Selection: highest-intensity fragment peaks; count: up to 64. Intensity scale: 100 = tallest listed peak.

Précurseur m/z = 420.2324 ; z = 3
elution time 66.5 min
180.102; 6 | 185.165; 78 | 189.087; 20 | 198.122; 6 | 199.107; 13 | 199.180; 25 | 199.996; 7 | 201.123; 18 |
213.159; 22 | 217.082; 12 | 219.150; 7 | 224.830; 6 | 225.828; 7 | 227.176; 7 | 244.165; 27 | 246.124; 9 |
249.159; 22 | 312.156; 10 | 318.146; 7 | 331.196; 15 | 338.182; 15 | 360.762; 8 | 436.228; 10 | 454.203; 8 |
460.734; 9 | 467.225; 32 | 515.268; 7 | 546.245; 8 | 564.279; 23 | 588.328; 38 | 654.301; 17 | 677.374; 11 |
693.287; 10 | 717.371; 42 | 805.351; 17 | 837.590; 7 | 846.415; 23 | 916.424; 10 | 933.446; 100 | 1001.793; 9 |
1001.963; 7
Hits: {"VLISEEGRPMK": "99%"}
Modified residues: none | Calculated mass: 1257.6751 Da | Backbone bonds with an ion: 5 of 10 | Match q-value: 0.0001 | From protein: TonB family protein (CT1583, Q8KC43) | Location: 205-215 | Protein's organism: Chlorobaculum tepidum | Precursor neutral mass: 1257.675 Da | Order not fixed by the main ion series: V1-L2, G7-K11
Explained peaks:
185.17 a2
189.09 int. SE-28
199.18 int. LI-28
201.12 int. IS
213.16 b2
217.08 int. SE
227.18 int. LI
467.23 y8^2
588.33 y5
717.37 y6
846.42 y7
916.42 y8-17
933.45 y8

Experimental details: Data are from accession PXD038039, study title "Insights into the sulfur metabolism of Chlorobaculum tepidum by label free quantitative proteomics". Derived from Chlorobaculum tepidum TLS. Lysis in S-TRAP buffer, TCEP/IAA, S-TRAP digestion, C18 desalting; nanoLC (C18, 45 min gradient for globules, 180 min for cells) on Orbitrap Fusion Lumos, DDA, HCD. Recorded for this sample: material: whole cell lysate; time: 20 hours post incubation. Proteins were cut into peptides with trypsin. The data were collected using HCD fragmentation.